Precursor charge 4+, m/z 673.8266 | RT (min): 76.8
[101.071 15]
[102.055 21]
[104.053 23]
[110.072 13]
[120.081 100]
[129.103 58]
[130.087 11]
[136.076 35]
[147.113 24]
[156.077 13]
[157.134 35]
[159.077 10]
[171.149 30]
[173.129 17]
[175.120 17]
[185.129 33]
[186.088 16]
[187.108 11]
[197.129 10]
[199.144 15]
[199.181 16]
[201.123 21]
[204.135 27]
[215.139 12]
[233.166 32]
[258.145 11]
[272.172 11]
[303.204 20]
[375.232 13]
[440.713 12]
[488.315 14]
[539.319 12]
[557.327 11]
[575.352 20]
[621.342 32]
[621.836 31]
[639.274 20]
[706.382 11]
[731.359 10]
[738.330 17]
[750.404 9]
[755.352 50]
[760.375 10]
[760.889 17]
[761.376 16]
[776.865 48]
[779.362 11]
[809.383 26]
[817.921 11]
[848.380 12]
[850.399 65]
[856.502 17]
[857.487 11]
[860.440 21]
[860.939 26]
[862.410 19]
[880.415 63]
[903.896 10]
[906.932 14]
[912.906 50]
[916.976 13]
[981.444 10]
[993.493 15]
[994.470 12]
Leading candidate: ETAHEAVAAIFGQEEKTTTMEDVGK
Probability: 0.99
Competing matches: -
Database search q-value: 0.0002; Protein's organism: Marchantia polymorpha
Fragment ions: 120.081 = imm(F) | 850.399 = y15²⁺ | 880.415 = b9 | 129.103 = y1-H2O | 776.865 = y14²⁺ | 157.134 = internal AI-CO | 185.129 = internal AI | 204.135 = y2 | 809.383 = b8 | 147.113 = y1 | 104.053 = imm(M) | 102.055 = a1 | 639.274 = b6 | 303.204 = y3 | 862.410 = b9-H2O | 186.088 = internal GQ | 101.071 = imm(Q) | 993.493 = b10 | 110.072 = imm(H) | 440.713 = b9²⁺ | 187.108 = y2-NH3 | 258.145 = internal EK | 130.087 = y1-NH3 | 779.362 = y7

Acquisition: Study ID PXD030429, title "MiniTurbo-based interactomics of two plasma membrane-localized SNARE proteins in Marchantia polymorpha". Material from Marchantia polymorpha was analysed. Protein digestion was performed with trypsin. The measurements used Q Exactive as the mass spectrometer and HCD for fragmentation.